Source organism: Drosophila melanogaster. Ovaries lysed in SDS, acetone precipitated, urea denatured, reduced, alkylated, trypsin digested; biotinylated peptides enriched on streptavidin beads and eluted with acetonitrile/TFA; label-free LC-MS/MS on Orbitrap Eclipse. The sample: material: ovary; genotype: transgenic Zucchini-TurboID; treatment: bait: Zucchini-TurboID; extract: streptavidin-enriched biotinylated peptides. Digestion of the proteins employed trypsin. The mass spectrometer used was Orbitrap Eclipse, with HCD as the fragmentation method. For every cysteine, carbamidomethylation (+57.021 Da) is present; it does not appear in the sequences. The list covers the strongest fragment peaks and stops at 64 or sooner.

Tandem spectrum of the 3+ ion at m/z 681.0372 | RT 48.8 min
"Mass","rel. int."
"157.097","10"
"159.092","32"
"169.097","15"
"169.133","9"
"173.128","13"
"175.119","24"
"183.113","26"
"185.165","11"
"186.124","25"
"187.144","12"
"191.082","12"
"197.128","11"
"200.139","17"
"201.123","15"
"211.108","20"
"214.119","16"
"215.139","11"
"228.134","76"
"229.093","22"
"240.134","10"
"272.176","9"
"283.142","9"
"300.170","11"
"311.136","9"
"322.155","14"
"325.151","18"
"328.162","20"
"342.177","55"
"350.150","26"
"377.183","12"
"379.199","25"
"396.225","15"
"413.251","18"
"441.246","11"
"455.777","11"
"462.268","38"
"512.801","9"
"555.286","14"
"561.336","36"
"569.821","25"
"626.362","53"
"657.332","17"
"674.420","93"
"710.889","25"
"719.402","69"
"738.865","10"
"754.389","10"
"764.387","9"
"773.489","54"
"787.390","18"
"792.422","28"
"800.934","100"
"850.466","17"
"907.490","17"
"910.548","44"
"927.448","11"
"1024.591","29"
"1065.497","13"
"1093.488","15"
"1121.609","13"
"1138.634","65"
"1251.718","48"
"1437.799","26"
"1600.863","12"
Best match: LNNVYWLNNHVIVSLSR
Match probability: 99%
Modified residues: none
Monoisotopic mass: 2040.0905 Da
Mass error: -0.4 ppm
Share of listed intensity explained: 82%
Cleavages seen: 13 of 16
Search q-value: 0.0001
Organism: Drosophila melanogaster
Order taken from the database: L1-N2, S14-S16
Fragment matches: immonium W = 159.092 | int(SL-CO) = 173.128 | y1 = 175.119 | int(SL-H2O) = 183.113 | int(NV-CO) = 186.124 | a2 = 200.139 | int(SL) = 201.123 | b2-NH3 = 211.108 | int(NV) = 214.119 | b2 = 228.134 | int(NN) = 229.093 | int(WL-CO) = 272.176 | int(WL) = 300.170 | int(YW-CO) = 322.155 | b3-NH3 = 325.151 | int(NNV) = 328.162 | b3 = 342.177 | int(YW) = 350.150 | int(NVY) = 377.183 | a4 = 413.251 | b4 = 441.246 | y8(2+) = 455.777 | y4 = 462.268 | y9(2+) = 512.801 | y5 = 561.336 | y10(2+) = 569.821 | y11(2+) = 626.362 | y6 = 674.420 | y12-NH3(2+) = 710.889 | y12(2+) = 719.402 | y7 = 773.489 | y13-NH3(2+) = 792.422 | y13(2+) = 800.934 | y14(2+) = 850.466 | y15(2+) = 907.490 | y8 = 910.548 | y9 = 1024.591 | y10-NH3 = 1121.609 | y10 = 1138.634 | y11 = 1251.718 | y12 = 1437.799 | y13 = 1600.863